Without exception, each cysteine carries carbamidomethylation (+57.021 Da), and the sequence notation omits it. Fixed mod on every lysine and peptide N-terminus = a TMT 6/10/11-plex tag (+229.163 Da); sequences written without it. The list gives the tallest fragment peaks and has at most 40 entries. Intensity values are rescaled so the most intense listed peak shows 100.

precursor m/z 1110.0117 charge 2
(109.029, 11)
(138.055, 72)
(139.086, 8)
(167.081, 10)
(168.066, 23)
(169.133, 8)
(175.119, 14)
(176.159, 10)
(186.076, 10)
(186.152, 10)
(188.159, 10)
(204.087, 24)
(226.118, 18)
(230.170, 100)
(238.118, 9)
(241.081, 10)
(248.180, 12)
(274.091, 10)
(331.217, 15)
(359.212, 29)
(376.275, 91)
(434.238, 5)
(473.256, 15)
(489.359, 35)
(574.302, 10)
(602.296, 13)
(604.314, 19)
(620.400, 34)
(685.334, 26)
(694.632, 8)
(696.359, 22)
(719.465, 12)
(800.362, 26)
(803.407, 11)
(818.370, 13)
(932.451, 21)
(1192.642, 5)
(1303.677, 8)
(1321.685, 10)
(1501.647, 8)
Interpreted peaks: 376.275 [y(1) +K], 489.359 [y(2) +I], 620.400 [y(3) +M], 719.465 [y(4) +V], 1192.642 [y(8)], 1321.685 [y(9) +E], 359.212 [b(1) +E], 473.256 [b(2) +N], 602.296 [b(3) +E], 1303.677 [y(9)-H2O], 685.334 [b(4)-H3PO4], 800.362 [b(5)-H3PO4], 1501.647 [b(11)-H3PO4], 331.217 [a(1)], 574.302 [a(3)], 230.170 [intact tag]
Interpretation: ENET(+79.97)DEENTEVMIK
Confidence: 0.70
Other possibilities: ENETDEENT(+79.97)EVMIK, probability 0.30
Protein match: Regulator of nonsense transcripts 2 (UPF2, Q9HAU5) | Protein positions: 1085-1098 | Species: Homo sapiens

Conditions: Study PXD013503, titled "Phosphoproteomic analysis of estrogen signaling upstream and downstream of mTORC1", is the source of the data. Source species: Homo sapiens. The sample: strain: MCF-7; material: cells; mixed conditions: estrogen; estrogen plus rapamycin. The instrument used was Q Exactive.